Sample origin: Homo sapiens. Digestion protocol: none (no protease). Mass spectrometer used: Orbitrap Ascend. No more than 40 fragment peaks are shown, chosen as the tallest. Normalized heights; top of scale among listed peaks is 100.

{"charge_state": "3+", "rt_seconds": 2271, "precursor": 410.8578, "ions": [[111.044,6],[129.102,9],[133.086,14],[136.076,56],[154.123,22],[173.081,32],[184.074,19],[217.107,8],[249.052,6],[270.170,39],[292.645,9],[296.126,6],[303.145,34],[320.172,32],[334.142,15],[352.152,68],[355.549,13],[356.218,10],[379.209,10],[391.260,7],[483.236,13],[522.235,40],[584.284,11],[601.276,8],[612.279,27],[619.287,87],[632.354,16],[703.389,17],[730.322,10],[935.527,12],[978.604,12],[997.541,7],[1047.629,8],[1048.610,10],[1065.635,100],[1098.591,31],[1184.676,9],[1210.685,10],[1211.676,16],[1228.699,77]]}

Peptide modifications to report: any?
Nope.

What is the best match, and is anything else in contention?
YRYEPSREM
Reliability: 99%

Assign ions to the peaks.
m/z 522.235: y(4)
m/z 619.287: y(5)
m/z 320.172: b(2)
m/z 483.236: b(3)
m/z 612.279: b(4)
m/z 601.276: y(5)-18
m/z 730.322: y(6)-18
m/z 303.145: b(2)-17
m/z 584.284: a(4)
m/z 136.076: imm Y

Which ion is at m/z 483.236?
The peak at m/z 483.236 belongs to b(3), i.e. the first 3 residues (YRY), charge 1+.